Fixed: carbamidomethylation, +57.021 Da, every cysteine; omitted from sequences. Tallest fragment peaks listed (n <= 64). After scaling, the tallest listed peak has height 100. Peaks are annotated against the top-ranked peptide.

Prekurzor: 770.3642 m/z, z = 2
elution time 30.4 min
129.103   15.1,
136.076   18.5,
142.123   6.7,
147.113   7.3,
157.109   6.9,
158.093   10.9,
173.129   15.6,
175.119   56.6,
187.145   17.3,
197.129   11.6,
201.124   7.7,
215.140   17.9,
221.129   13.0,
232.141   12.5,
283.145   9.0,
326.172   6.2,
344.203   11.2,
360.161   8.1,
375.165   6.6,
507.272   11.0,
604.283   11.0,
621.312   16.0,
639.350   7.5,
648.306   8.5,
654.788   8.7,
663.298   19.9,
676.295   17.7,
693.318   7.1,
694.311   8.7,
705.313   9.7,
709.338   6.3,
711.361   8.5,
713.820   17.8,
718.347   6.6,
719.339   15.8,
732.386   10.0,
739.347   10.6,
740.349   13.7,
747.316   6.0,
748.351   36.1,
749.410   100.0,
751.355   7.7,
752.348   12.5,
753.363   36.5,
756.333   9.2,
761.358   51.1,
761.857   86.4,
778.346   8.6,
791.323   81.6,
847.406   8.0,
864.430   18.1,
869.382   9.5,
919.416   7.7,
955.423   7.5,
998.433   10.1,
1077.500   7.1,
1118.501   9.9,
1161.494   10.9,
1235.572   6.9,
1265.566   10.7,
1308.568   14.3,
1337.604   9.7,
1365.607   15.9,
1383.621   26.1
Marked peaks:
- y1, 175.119
- y2, 232.141
- y4, 507.272
- y5, 621.312
- y6, 749.410
- y7, 864.430
- y10²⁺, 663.298
- y11²⁺, 713.820
- b2, 215.140
- b5, 676.295
- b6, 791.323
- b7, 919.416
- b10, 1308.568
- b10²⁺, 654.788
- b11, 1365.607
- y1-H2O, 157.109
- y1-NH3, 158.093
- y5-NH3, 604.283
- y6-NH3, 732.386
- y7-NH3, 847.406
- y8-NH3, 998.433
- y9-NH3, 1161.494
- y11-NH3²⁺, 705.313
- b2-H2O, 197.129
- b3-H2O, 344.203
- a2, 187.145
- parent-H2O²⁺, 761.358
- parent-NH3²⁺, 761.857
- Y immonium, 136.076
Top candidate: ITFYEDKNFQGR and a sodium ion in place of a proton (+21.982 Da), position not fixed by the fragments, 90%
Protein: Gamma-crystallin S (CRYGS, P22914) | Location: 8-19

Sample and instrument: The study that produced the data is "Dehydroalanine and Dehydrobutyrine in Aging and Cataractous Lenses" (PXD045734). The biological source of the sample is Homo sapiens. The proteins were cleaved with trypsin. MS2 spectra: HCD, acquired on Q Exactive.